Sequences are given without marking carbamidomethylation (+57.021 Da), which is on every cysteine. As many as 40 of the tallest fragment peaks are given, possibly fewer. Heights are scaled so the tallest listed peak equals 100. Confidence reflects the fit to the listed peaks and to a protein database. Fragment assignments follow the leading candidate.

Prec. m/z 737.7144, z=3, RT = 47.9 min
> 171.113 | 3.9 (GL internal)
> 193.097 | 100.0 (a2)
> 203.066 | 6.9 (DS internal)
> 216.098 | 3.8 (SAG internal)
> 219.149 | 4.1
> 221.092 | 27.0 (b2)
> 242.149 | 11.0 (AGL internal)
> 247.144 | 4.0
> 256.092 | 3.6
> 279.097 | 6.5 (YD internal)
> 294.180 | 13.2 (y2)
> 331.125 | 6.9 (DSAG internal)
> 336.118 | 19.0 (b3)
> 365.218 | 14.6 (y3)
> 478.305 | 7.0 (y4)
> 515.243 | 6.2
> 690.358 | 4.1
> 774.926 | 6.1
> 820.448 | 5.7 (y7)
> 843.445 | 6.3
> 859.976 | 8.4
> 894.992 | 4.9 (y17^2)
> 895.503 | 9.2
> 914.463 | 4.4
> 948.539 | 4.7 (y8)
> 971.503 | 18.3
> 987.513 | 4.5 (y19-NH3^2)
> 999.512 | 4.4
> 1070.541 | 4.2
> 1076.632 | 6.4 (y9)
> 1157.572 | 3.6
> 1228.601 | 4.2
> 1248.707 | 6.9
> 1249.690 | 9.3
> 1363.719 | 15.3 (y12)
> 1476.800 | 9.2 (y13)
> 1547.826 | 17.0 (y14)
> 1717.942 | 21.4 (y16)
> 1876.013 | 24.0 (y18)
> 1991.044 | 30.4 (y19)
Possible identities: {"GYDSAGLAIDGDKKNEVLAFK": "near certain, 99%"}
Chemical formula: C98H155N25O33; Theoretical neutral mass: 2210.1219 Da; Intensity explained: 77%; Backbone bonds with an ion: 13 of 20; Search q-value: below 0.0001; Organism: Sordaria macrospora; Measured neutral mass: 2210.121 Da

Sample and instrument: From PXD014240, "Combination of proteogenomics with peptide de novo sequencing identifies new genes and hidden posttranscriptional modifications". The specimen is from Sordaria macrospora. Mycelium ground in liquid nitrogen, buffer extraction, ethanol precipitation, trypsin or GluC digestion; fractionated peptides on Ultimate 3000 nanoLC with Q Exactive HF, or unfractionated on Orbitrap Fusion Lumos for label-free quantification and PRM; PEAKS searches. Sample details: strain: R19027 (wild type); genotype: wild type; genome: PRJNA391581; material: mycelium; time: 7 days; medium: BMM liquid medium; method: trypsin digestion, pH 8. Peptides were produced with trypsin as the protease.